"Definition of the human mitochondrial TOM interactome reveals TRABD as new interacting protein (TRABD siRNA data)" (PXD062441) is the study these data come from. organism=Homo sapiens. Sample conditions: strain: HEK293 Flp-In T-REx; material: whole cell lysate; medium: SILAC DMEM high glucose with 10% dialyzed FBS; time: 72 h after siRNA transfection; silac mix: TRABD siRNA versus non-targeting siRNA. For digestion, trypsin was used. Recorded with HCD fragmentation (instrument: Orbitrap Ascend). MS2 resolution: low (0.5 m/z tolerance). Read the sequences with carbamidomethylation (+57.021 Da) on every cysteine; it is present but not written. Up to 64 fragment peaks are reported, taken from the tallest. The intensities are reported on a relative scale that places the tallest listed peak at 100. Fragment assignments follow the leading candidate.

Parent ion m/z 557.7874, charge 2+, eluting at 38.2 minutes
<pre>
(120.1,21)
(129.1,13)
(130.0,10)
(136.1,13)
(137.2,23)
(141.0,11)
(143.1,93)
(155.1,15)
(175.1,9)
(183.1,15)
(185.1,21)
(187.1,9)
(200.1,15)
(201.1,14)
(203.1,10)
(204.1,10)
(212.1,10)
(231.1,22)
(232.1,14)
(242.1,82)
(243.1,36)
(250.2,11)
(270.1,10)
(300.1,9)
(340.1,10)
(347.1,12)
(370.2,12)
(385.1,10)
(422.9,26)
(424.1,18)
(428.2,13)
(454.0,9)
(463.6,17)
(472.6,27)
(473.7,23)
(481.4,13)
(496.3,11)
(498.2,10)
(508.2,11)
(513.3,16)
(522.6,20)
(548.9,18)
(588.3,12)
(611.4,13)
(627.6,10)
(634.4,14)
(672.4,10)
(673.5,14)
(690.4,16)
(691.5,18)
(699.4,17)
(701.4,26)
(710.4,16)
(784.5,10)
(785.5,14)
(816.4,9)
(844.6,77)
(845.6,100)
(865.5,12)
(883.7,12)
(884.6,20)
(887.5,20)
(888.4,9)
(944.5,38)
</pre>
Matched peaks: y(1) (185.1), y(3) (385.1), y(4) (513.3), y(5) (699.4), a(2) (129.1), precursor-18^2 (548.9)
Interpretation: VGCVWQTVR(+10.01) (favoured, 80%)